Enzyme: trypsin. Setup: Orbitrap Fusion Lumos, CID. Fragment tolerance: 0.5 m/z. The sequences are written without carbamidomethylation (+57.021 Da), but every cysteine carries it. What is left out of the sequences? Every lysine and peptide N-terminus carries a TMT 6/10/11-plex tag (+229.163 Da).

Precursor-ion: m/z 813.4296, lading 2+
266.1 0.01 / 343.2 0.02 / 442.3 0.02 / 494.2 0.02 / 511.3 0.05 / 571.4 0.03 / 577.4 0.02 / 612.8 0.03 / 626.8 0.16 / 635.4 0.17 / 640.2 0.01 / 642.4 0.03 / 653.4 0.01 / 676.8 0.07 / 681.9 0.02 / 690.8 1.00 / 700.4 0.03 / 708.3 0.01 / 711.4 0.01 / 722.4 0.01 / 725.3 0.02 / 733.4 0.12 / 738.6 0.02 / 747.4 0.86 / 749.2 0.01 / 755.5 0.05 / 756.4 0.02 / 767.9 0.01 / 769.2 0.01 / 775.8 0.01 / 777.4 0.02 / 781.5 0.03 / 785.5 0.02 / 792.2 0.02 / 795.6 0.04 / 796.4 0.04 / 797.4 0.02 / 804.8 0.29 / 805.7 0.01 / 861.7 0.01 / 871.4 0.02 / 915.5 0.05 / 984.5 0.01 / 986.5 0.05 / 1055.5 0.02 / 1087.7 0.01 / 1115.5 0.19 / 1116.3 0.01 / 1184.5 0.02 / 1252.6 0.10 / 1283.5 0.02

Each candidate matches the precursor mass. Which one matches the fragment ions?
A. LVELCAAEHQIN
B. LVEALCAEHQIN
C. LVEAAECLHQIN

Option: B; peptide: LVEALCAEHQIN.

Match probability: 99%
Assigned peaks:
m/z 511.3: y4+
m/z 571.4: b3+
m/z 626.8: b9++
m/z 642.4: b4+
m/z 690.8: b10++
m/z 747.4: b11++
m/z 755.5: b5+
m/z 756.4: b5+ M+1
m/z 871.4: y7+
m/z 915.5: b6+
m/z 986.5: b7+
m/z 1115.5: b8+
m/z 1116.3: b8+ M+1
m/z 1252.6: b9+
m/z 1283.5: y11+